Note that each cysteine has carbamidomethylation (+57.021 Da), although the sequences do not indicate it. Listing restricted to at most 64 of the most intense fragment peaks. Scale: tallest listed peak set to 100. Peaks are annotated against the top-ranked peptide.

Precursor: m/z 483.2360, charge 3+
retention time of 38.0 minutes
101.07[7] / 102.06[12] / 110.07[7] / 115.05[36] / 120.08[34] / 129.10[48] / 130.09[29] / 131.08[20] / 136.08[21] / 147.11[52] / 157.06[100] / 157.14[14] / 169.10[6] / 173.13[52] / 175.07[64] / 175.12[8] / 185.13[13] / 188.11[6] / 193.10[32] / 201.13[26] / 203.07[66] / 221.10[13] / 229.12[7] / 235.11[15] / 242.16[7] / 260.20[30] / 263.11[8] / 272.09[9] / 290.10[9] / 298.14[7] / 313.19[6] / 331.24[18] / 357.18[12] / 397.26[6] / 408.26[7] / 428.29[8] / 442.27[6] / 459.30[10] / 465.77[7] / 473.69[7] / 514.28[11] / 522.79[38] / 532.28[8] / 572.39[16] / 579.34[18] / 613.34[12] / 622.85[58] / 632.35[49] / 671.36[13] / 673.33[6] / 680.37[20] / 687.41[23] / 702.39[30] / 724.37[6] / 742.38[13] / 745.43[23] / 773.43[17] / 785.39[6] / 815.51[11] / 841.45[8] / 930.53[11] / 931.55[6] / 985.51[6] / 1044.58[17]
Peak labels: 102.06 Imm-E | 110.07 Imm-H | 120.08 Imm-F | 129.10 y1-H2O+ | 130.09 y1-NH3+ | 147.11 y1+ | 188.11 a2+ | 260.20 y2+ | 397.26 y3+ | 613.34 y5+ | 724.37 y6-H2O+ | 742.38 y6+ | 841.45 y7+
Candidate: NTDFEVETDHLK
Match confidence: 99%
Modifications: none | Chemical formula: C62H94N16O24 | Error: +16.2 ppm | Bonds covered: 6 of 11 | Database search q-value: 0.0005 | Protein match: DNA-binding response regulator (CKN69_01400, A0A2R7ZYJ2) | Position in protein: 135-146 | Taxon: Carnobacterium divergens | Measured neutral mass: 1446.686 Da

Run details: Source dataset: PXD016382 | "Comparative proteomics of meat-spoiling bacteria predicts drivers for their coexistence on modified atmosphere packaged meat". Conditions of this sample: material: bacterial cells; medium: meat simulation medium; time: exponential growth phase. Proteolytic enzyme: trypsin. Acquisition: HCD on Q Exactive HF-X.